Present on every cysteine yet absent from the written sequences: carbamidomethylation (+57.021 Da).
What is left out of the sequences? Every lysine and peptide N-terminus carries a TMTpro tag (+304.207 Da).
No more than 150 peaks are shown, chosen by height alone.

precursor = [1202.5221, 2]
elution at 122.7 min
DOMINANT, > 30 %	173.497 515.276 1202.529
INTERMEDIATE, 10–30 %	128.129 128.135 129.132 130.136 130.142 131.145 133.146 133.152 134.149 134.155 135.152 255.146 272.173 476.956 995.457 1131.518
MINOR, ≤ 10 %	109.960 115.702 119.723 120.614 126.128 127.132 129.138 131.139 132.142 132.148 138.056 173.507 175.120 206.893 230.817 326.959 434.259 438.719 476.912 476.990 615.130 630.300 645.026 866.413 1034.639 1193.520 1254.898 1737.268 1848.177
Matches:
1. ESSEEEYDSGVEEDGWPR (0.90)
Mods: only the fixed ones | Mass error: -0.6 ppm | Intensity explained: 67% | Species: Mus musculus | Measured neutral mass: 2403.030 Da | Order not shown by the fragments: S2-E5, Y7-D8, S9-E13, G15-W16
Ions assigned: {"126.128": "tag reporter", "127.132": "tag reporter", "128.129": "tag reporter", "128.135": "tag reporter", "129.132": "tag reporter", "129.138": "tag reporter", "130.136": "tag reporter", "130.142": "tag reporter", "131.139": "tag reporter", "131.145": "tag reporter", "132.142": "tag reporter", "132.148": "tag reporter", "133.146": "tag reporter", "133.152": "tag reporter", "134.149": "tag reporter", "134.155": "tag reporter", "135.152": "tag reporter", "175.120": "y1", "255.146": "y2-17", "272.173": "y2", "434.259": "b1", "515.276": "y4", "630.300": "y5", "866.413": "b5", "995.457": "b6", "1131.518": "y10", "1193.520": "precursor-18^2", "1202.529": "precursor^2"}

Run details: The biological material was derived from Mus musculus. Enzyme: trypsin. The instrument in this experiment was Orbitrap Fusion; ions were fragmented by HCD.